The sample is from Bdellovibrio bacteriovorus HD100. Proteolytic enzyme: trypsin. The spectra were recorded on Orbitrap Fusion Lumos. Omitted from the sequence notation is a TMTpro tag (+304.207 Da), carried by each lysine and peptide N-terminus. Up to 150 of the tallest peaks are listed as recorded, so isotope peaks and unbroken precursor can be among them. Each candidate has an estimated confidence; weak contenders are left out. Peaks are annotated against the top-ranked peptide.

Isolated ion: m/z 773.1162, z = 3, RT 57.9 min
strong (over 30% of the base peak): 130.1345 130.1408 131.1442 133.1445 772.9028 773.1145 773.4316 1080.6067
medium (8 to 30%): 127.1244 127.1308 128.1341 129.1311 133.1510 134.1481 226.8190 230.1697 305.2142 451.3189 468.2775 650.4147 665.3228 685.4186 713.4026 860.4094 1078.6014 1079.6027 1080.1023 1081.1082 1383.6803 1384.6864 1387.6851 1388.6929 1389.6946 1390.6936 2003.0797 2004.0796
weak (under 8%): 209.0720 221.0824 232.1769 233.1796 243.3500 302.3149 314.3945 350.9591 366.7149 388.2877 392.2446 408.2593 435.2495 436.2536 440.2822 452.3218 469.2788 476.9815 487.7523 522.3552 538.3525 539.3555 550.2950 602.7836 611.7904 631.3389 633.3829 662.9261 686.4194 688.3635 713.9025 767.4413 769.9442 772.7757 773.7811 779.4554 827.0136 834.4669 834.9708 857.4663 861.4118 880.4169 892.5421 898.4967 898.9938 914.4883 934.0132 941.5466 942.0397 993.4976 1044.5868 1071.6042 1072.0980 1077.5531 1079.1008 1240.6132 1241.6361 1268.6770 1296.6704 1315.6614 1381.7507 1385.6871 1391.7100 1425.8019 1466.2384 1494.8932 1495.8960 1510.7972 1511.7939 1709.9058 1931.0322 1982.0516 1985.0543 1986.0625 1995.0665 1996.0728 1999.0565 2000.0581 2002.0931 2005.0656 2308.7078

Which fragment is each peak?
451.3189 [y1+ +K], 522.3552 [y2+ +A], 650.4147 [y3+ +Q], 779.4554 [y4+ +E], 892.5421 [y5+ +L], 662.9261 [y6++ +K], 827.0136 [y9++ +SQL], 941.5466 [y11++ +ND], 436.2536 [b1+ +M], 550.2950 [b2+ +N], 665.3228 [b3+ +D], 880.4169 [b5+ +SQ], 993.4976 [b6+ +L], 1425.8019 [b7+ +K], 713.4026 [b7++], 769.9442 [b8++ +L], 834.4669 [b9++ +E], 898.4967 [b10++ +Q], 934.0132 [b11++ +A], 633.3829 [y3-NH3+], 408.2593 [a1+], 767.4413 [p-NH3+++], 773.1145 [p+++], 305.2142 [cleaved tag], 127.1244 [reporter ion], 127.1308 [reporter ion], 128.1341 [reporter ion], 129.1311 [reporter ion], 130.1345 [reporter ion], 130.1408 [reporter ion], 131.1442 [reporter ion], 133.1445 [reporter ion], 133.1510 [reporter ion], 134.1481 [reporter ion], 452.3218 [y1+ 13C], 713.9025 [b7++ 13C], 834.9708 [b9++ 13C], 898.9938 [b10++ 13C]

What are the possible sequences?
MNDSQLKLEQAK (99%)
Likely interfering peptide: YYGGDFSK [z=2] - 538.3525 [y2+], 631.3389 [b2+], 685.4186 [y3+], 688.3635 [b3+], 857.4663 [y5+], 860.4094 [b5+], 914.4883 [y6+], 1077.5531 [y7+]